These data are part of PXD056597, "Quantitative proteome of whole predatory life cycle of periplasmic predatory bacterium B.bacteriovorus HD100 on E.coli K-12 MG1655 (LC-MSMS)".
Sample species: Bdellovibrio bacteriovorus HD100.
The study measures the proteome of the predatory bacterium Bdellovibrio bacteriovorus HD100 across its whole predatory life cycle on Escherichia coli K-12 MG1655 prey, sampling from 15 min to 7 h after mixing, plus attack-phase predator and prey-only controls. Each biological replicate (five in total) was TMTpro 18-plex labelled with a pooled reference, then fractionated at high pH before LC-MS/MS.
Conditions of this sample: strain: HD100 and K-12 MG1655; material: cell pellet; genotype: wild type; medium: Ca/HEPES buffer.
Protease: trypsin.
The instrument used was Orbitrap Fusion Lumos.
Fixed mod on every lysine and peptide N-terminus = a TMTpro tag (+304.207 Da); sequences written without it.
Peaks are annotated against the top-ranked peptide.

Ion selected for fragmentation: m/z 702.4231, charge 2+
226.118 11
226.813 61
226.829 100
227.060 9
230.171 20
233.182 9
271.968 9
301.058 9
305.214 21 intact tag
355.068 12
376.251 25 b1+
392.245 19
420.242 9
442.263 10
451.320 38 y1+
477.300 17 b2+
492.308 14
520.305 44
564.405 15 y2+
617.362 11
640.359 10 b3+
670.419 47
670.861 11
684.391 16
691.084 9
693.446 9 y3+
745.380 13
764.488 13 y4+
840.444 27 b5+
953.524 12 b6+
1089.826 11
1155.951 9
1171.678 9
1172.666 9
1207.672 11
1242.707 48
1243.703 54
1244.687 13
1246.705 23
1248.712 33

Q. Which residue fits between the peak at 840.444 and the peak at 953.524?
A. The match is leucine or isoleucine (L/I): gap 113.080, residue mass 113.084.

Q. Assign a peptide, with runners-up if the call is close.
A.
#1 ATYAELK | 99%